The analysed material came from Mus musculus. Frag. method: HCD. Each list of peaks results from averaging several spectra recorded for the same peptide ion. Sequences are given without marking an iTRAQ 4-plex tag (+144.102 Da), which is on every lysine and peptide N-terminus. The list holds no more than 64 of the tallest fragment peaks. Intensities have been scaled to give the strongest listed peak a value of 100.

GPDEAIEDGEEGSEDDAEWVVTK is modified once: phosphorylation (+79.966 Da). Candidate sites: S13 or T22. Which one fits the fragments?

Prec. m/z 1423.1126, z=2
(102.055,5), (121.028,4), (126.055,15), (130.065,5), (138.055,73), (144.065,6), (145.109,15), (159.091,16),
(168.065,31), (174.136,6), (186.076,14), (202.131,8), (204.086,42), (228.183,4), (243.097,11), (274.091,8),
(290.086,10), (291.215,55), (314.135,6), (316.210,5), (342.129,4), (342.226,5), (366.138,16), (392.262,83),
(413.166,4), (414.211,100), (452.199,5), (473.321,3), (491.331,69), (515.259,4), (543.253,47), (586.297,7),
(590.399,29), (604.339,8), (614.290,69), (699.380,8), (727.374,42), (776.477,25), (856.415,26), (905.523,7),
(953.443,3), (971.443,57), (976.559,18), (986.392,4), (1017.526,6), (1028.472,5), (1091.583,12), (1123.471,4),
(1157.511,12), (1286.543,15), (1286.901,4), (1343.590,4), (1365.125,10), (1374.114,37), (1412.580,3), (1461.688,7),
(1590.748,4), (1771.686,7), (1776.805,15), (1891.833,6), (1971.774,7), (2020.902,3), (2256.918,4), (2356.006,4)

The site is S13, that is, GPDEAIEDGEEGS[Phospho]EDDAEWVVTK. Putting the modification on S13 matches y2 at 392.262, y3 at 491.331 and y4 at 590.399; putting it on T22 does not.

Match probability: 0.99
Fragment matches:
* 102.055 = imm E
* 145.109 = tag ion
* 159.091 = imm W
* 174.136 = a1
* 202.131 = b1
* 291.215 = y1
* 342.129 = int. PDE
* 392.262 = y2
* 413.166 = int. PDEA
* 414.211 = b3
* 473.321 = y3-H2O
* 491.331 = y3
* 515.259 = a4
* 543.253 = b4
* 586.297 = a5
* 590.399 = y4
* 614.290 = b5
* 699.380 = a6
* 727.374 = b6
* 776.477 = y5
* 856.415 = b7
* 905.523 = y6
* 971.443 = b8
* 976.559 = y7
* 1028.472 = b9
* 1091.583 = y8
* 1157.511 = b10
* 1286.543 = b11
* 1374.114 = p-H3PO4^2+
* 1461.688 = y12-H3PO4
* 1590.748 = y13-H3PO4
* 1771.686 = b16-H3PO4
* 1776.805 = y15-H3PO4
* 1891.833 = y16-H3PO4
* 1971.774 = b18-H3PO4
* 2256.918 = b20-H3PO4